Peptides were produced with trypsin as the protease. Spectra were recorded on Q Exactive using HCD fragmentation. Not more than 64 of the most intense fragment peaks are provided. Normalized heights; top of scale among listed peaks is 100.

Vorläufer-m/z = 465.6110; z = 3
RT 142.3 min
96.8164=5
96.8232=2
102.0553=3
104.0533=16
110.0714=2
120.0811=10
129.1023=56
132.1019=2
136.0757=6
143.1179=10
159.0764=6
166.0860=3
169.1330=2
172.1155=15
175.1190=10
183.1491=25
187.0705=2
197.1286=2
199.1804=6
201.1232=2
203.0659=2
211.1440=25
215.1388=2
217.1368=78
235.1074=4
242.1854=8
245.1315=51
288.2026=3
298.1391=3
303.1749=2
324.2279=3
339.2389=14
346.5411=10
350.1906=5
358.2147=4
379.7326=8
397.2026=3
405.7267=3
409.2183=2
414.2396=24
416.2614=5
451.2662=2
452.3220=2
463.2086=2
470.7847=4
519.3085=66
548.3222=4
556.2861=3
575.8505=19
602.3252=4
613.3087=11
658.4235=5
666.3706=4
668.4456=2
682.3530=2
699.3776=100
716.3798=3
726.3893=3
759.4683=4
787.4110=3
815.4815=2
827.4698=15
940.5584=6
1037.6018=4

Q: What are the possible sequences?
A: MLIPLKPGELQR
Match probability: 99%

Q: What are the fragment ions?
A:
  102.0553 imm. E
  104.0533 imm. M
  159.0764 internal GE-CO
  175.1190 y1
  183.1491 internal IP-CO
  187.0705 internal GE
  211.1440 internal IP
  217.1368 a2
  242.1854 internal LK
  245.1315 b2
  303.1749 y2
  324.2279 internal LIP
  339.2389 internal PLK
  346.5411 y9^3
  350.1906 y6^2
  358.2147 b3
  405.7267 y7-NH3^2
  414.2396 y7^2
  416.2614 y3
  452.3220 internal IPLK
  470.7847 y8^2
  519.3085 y9^2
  575.8505 y10^2
  602.3252 y5
  682.3530 y6-NH3
  699.3776 y6
  827.4698 y7
  940.5584 y8
  1037.6018 y9